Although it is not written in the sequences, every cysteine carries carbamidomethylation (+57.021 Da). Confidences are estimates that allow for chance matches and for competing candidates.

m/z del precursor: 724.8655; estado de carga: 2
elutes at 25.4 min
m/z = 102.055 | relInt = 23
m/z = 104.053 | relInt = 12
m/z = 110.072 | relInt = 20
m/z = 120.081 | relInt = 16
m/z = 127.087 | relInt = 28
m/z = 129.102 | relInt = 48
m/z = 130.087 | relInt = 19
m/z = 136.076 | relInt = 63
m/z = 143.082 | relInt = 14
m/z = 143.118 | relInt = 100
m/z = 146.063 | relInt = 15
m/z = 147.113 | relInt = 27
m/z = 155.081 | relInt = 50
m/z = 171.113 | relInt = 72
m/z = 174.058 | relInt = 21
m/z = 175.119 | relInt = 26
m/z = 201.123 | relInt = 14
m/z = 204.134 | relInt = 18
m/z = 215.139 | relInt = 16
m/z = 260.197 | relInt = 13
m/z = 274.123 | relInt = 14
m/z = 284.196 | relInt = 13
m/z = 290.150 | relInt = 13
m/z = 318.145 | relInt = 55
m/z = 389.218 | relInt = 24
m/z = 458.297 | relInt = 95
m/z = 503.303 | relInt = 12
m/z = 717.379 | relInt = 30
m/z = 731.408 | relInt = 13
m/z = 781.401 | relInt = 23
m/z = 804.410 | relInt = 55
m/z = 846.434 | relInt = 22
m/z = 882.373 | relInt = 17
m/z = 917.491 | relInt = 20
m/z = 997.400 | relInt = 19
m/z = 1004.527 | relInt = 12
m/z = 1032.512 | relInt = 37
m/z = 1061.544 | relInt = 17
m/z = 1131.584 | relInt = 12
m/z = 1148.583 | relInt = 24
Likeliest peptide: GLESGSLSGSDPTLK with an M+1 precursor
Chance of being right: 0.90
PTMs: none
Molecular formula: C60H102N16O25
Monoisotopic mass: 1446.7202 Da
Cleavages seen: 10 of 14
Order not fixed by the main ion series: G1-L2, G9-D11, P12-T13
Annotated peaks: immonium E (102.055), y1-H2O (129.102), y1-NH3 (130.087), a2 (143.118), y1 (147.113), b2 (171.113), internal-SL (201.123), internal-TL (215.139), y2 (260.197), y4 (458.297), y7 (717.379), y8 (804.410), y9 (917.491), y10 (1004.527), y11 (1061.544), y12 (1148.583)

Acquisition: The sample was obtained from Echinococcus multilocularis. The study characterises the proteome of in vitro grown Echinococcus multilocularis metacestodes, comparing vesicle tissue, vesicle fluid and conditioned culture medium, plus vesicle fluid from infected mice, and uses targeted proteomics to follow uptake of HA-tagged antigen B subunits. Recorded for this sample: material: metacestode vesicle tissue; method: nanoLC C18, Q Exactive, data-dependent label-free. Proteolysis: trypsin. These are HCD spectra.